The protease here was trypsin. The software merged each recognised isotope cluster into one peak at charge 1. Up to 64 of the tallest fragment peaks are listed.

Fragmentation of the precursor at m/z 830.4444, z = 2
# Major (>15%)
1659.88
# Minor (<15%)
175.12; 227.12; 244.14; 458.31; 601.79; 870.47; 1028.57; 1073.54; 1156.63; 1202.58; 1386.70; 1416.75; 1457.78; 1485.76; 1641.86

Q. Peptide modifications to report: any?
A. None to report.

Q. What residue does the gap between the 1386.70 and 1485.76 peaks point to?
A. Gap: 99.06 | Match: valine (V) | Residue mass: 99.07

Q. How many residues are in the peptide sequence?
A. It contains 14 residues.

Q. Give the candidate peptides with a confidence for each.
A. SRPYQAQLEEIAVR
Match confidence: 0.99

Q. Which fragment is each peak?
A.
  175.12 y1+
  227.12 b2-NH3+
  244.14 b2+
  458.31 y4+
  601.79 b10++
  1028.57 y9+
  1073.54 b9+
  1156.63 y10+
  1202.58 b10+
  1386.70 b12+
  1416.75 y12+
  1457.78 a13+
  1485.76 b13+
  1659.88 prec+

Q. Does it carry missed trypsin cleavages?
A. Count: 0.

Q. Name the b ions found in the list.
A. b2, b9, b10, b12 and b13.

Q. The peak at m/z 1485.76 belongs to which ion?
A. The peak at m/z 1485.76 is assigned to b13+, which represents the first 13 residues (SRPYQAQLEEIAV), charge 1+.

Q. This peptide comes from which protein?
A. Endoribonuclease Dicer-like (LOC113506323, A0A7E5WVW5, Trichoplusia ni), residues 15 to 28.